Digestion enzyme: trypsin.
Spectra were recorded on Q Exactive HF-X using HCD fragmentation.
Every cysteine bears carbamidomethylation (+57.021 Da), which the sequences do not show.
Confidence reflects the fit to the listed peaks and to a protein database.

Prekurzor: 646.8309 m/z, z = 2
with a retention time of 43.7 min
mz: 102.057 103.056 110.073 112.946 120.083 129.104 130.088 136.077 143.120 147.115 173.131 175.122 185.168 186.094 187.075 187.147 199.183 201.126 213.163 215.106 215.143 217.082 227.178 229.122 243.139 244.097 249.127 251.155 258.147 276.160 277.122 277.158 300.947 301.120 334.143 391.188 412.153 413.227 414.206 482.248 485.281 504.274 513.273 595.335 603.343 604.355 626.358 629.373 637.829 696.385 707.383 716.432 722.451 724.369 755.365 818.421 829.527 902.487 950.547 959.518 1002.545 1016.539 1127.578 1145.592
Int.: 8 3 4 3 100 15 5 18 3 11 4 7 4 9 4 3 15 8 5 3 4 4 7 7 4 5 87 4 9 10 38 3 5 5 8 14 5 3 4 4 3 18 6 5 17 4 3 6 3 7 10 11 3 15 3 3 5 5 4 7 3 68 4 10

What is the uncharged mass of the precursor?
Multiplying (m/z − 1.00728) by 2 gives a neutral mass of 1291.647 Da.

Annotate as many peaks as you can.
- y1 +K, 147.115
- y2 +E, 276.160
- y3 +D, 391.188
- y4 +L, 504.274
- y5 +V, 603.343
- y6 +I, 716.432
- y9 +GGE, 959.518
- y10 +G, 1016.539
- y11 +E, 1145.592
- b2 +FE, 277.122
- b3 +G, 334.143
- y1-18, 129.104
- y1-17, 130.088
- y2-18, 258.147
- y11-18, 1127.578
- a2, 249.127
- p-18^2+, 637.829
- int IV-28, 185.168
- int EG, 187.075
- int LD-28, 201.126
- int IV, 213.163
- int EI-28, 215.143
- int LD, 229.122
- int EI, 243.139
- int EGG, 244.097
- int EGGG, 301.120
- imm. E, 102.057
- imm. F, 120.083

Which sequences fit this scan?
{"FEGGGEIVLDEK": "near certain, 99%"}

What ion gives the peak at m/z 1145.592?
m/z 1145.592: y11, the last 11 residues (EGGGEIVLDEK), charge 1+.

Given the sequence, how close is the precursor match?
With a calculated m/z of 646.8221, the error comes to +13.6 ppm.